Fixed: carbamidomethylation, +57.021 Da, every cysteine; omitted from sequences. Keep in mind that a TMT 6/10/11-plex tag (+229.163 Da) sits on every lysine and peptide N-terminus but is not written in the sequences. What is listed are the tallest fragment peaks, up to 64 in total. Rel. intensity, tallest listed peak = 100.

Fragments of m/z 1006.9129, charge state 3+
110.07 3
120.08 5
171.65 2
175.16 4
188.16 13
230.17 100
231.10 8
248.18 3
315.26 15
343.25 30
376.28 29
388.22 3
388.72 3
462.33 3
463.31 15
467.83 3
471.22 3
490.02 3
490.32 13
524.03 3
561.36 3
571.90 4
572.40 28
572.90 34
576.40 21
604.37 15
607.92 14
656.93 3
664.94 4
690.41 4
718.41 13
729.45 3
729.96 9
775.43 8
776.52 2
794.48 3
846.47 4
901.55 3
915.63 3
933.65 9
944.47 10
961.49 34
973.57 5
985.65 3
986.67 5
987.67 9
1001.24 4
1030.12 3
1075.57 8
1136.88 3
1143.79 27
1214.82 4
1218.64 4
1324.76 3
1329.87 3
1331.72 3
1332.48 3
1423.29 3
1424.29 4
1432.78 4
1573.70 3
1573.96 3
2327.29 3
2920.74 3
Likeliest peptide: IFNNGADLSGITEENAPLKLSK
Estimated confidence: 99%
Modified residues: only the fixed ones; Formula: C126[13C]12H227N30[15N]3O41; Mass error: +5.4 ppm; Backbone bonds with an ion: 18 of 21; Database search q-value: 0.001; Residues whose order the peaks leave open: L8-G10, P17-L18
Peaks accounted for:
mz,ion
120.08,imm F
230.17,tag ion
231.10,int. TE
315.26,a1+
343.25,b1+
376.28,y1+
462.33,a2+
463.31,y2+
490.32,b2+
572.40,y6++
572.90,y6++ isotope
576.40,y3+
604.37,b3+
607.92,y7++
664.94,y8++
690.41,a4+
718.41,b4+
729.45,y9++
775.43,b5+
846.47,b6+
915.63,y4-H2O+
933.65,y4+
944.47,b7-NH3+
961.49,b7+
1001.24,prec-NH3+++
1143.79,y6+
1214.82,y7+
1218.64,b10+
1331.72,b11+
1432.78,b12+

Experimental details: The sample derives from Mus musculus. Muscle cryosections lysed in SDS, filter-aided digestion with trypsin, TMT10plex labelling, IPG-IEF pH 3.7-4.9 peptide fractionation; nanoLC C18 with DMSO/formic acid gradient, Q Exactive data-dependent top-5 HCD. Sample details: strain: C57BL/6 background; material: tibialis anterior muscle; health: mixed: healthy and Duchenne muscular dystrophy models; time: 80 weeks of age; multiplexed genotypes: wild type, mdx, mdx52 (3 mice each); fraction: IEF fraction 65. Protease: trypsin. Which instrument and fragmentation? Q Exactive and HCD.